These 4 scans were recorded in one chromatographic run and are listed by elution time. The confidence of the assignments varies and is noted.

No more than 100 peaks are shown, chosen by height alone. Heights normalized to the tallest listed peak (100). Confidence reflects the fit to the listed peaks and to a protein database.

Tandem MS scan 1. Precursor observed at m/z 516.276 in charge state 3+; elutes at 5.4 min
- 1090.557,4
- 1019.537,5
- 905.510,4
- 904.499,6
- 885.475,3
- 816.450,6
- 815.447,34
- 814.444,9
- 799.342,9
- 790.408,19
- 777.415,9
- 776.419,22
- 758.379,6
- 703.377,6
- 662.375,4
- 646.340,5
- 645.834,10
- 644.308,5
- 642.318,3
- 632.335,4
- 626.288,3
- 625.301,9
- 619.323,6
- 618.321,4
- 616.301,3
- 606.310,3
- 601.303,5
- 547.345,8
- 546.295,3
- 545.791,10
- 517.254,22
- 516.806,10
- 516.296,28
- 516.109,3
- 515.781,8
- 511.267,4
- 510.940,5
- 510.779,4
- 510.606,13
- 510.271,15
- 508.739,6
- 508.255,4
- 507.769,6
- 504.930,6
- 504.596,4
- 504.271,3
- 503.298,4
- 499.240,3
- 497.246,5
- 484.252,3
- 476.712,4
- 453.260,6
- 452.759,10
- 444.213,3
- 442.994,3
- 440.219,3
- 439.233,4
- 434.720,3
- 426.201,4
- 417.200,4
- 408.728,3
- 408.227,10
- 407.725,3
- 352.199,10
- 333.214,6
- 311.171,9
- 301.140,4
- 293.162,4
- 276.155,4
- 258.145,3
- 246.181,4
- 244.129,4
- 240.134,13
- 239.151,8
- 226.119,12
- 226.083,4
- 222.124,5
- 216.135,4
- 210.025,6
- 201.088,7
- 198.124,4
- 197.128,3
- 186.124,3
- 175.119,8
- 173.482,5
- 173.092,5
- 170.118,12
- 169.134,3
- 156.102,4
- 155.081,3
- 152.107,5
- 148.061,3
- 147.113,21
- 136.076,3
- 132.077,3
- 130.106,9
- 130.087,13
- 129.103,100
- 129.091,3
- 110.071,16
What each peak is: no ion series assigned
ID: no reliable match

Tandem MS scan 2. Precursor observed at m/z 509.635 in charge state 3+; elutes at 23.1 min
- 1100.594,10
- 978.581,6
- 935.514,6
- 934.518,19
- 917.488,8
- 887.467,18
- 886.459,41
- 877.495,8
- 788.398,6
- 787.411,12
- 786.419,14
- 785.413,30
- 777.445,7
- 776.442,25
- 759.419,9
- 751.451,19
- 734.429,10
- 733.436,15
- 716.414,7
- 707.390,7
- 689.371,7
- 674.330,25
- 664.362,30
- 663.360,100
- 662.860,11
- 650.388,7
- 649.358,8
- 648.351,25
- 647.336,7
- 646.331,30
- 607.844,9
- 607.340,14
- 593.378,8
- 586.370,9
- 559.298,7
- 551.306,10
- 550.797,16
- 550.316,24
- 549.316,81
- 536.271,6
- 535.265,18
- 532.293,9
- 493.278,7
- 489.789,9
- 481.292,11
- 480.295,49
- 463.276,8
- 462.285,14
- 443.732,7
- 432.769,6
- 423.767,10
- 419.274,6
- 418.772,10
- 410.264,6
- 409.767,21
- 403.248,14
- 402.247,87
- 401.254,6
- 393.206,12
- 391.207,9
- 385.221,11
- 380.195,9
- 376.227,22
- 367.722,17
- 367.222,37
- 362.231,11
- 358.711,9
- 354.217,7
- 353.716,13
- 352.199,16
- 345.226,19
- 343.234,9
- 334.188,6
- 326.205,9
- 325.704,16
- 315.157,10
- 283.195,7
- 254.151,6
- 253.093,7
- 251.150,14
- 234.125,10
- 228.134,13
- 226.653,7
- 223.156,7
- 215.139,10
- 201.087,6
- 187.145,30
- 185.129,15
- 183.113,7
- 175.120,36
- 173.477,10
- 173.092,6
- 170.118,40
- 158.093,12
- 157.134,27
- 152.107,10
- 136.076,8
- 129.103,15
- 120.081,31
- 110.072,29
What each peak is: 175.120 = y1 +R; 345.226 = y3 +GI; 402.247 = y4 +G; 549.316 = y5 +F; 663.360 = y6 +N; 776.442 = y7 +L; 877.495 = y8 +T; 934.518 = y9 +G; 343.234 = b2 +KK(+86.04); 480.295 = b3 +H; 593.378 = b4 +L; 325.704 = b5^2 +G; 751.451 = b6 +T; 376.227 = b6^2; 432.769 = b7^2 +L; 978.581 = b8 +N; 489.789 = b8^2; 158.093 = y1-NH3; 385.221 = y4-NH3; 532.293 = y5-NH3; 646.331 = y6-NH3; 759.419 = y7-NH3; 917.488 = y9-NH3; 462.285 = b3-H2O; 463.276 = b3-NH3; 733.436 = b6-H2O; 734.429 = b6-NH3; 367.222 = b6-H2O^2; 423.767 = b7-H2O^2; 187.145 = int TL-CO; 215.139 = int TL; 223.156 = int HL-CO; 228.134 = int LN; 251.150 = int HL; 352.199 = int K(+86.04)H; 110.072 = immonium H; 120.081 = immonium F; 326.205 = b5^2 M+1; 367.722 = b6-H2O^2 M+1; 403.248 = y4 M+1; 550.316 = y5 M+1; 647.336 = y6-NH3 M+1; 664.362 = y6 M+1; 777.445 = y7 M+1; 935.514 = y9 M+1
ID: KK(+86.04)HLGTLNFGGIR 80%; K(+86.04)KHLGTLNFGGIR 5%
The fragments leave the site open.

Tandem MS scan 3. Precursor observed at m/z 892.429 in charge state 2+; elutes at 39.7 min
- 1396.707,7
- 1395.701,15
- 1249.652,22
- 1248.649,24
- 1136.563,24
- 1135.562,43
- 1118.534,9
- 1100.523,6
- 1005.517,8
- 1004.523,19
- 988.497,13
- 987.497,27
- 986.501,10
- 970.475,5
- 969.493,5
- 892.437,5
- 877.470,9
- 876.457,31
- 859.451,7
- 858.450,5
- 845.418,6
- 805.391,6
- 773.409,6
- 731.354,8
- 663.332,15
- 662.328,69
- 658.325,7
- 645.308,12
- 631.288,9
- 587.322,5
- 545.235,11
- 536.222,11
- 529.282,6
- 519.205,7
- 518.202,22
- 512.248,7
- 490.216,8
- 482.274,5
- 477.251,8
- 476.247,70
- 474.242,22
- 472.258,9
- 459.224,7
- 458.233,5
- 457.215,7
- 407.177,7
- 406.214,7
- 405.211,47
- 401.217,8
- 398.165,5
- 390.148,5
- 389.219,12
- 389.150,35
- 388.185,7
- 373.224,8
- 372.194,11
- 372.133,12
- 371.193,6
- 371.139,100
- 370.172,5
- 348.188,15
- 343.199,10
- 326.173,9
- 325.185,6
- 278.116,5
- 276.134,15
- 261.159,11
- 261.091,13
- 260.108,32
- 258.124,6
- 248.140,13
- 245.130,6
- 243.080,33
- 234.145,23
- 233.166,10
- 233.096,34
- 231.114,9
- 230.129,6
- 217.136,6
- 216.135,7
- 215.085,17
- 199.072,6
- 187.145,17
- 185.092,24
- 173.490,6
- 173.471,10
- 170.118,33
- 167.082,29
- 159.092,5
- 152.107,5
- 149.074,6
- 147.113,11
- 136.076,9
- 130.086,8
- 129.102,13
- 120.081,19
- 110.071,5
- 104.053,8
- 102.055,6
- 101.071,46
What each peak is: 147.113 = y1 +K; 234.145 = y2 +S; 348.188 = y3 +N; 405.211 = y4 +G; 476.247 = y5 +A; 662.328 = y6 +W; 876.457 = y7 +K(+86.04); 1004.523 = y8 +Q; 1135.562 = y9 +M; 1248.649 = y10 +L; 1395.701 = y11 +F; 261.091 = b2 +EM; 389.150 = b3 +Q; 536.222 = b4 +F; 129.102 = y1-H2O; 130.086 = y1-NH3; 216.135 = y2-H2O; 388.185 = y4-NH3; 458.233 = y5-H2O; 459.224 = y5-NH3; 645.308 = y6-NH3; 858.450 = y7-H2O; 986.501 = y8-H2O; 987.497 = y8-NH3; 1118.534 = y9-NH3; 243.080 = b2-H2O; 371.139 = b3-H2O; 518.202 = b4-H2O; 631.288 = b5-H2O; 102.055 = a1; 233.096 = a2; 892.437 = precursor^2; 217.136 = int LM-CO; 230.129 = int WA-CO; 233.166 = int FL-CO; 245.130 = int LM; 248.140 = int QF-CO; 258.124 = int WA; 260.108 = int MQ; 261.159 = int FL; 276.134 = int QF; 343.199 = int QK(+86.04); 373.224 = int K(+86.04)W-CO; 389.219 = int QFL; 401.217 = int K(+86.04)W; 407.177 = int MQF; 472.258 = int K(+86.04)WA; 474.242 = int MQK(+86.04); 529.282 = int QK(+86.04)W; 587.322 = int LMQK(+86.04); 101.071 = immonium Q; 104.053 = immonium M; 120.081 = immonium F; 159.092 = immonium W; 406.214 = y4 M+1; 477.251 = y5 M+1; 519.205 = b4-H2O M+1; 663.332 = y6 M+1; 988.497 = y8-NH3 M+1; 1136.563 = y9 M+1; 1249.652 = y10 M+1; 1396.707 = y11 M+1
ID: EMQFLMQK(+86.04)WAGNSK 90%

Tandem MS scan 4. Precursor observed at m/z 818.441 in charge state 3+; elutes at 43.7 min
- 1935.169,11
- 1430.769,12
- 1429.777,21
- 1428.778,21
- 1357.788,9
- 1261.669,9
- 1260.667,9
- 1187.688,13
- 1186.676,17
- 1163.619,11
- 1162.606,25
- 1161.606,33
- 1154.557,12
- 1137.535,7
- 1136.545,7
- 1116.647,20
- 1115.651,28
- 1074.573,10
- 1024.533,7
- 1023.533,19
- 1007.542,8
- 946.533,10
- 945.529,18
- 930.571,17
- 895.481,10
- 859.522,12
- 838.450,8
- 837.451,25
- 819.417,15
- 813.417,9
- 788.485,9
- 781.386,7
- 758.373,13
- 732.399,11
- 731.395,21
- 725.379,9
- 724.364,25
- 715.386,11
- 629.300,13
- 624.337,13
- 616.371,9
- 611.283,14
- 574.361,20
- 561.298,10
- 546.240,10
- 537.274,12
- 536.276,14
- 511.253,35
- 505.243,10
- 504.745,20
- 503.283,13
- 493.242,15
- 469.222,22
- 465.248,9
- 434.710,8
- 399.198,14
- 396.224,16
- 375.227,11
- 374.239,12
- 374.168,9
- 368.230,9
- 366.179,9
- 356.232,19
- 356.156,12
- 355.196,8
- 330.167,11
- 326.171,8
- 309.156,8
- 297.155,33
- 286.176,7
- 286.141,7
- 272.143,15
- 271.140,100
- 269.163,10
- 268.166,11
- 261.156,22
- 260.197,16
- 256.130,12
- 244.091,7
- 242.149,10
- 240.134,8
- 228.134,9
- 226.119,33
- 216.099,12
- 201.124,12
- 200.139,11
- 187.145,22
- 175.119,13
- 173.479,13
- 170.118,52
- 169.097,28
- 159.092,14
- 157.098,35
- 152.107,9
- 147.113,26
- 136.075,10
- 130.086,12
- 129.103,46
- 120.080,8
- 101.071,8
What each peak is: 147.113 = y1 +K; 261.156 = y2 +N; 374.239 = y3 +L; 574.361 = y5 +SL; 788.485 = y6 +K(+86.04); 859.522 = y7 +A; 930.571 = y8 +A; 1115.651 = y10 +GQ; 1186.676 = y11 +A; 216.099 = b2 +QS; 374.168 = b4 +SA; 629.300 = b7 +PAS; 1154.557 = b14; 129.103 = y1-H2O; 130.086 = y1-NH3; 356.232 = y3-H2O; 356.156 = b4-H2O; 611.283 = b7-H2O; 1136.545 = b14-H2O; 101.071 = a1; 1116.647 = y10 M+1; 1187.688 = y11 M+1
ID: QSSAPASPAASAAGLAGQAAK(+86.04)SLLNK 90%

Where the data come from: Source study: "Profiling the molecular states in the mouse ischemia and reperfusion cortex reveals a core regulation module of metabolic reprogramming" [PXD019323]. The material is from Mus musculus. Proteolysis was carried out with trypsin. Note that the data were acquired on Q Exactive Plus with HCD fragmentation.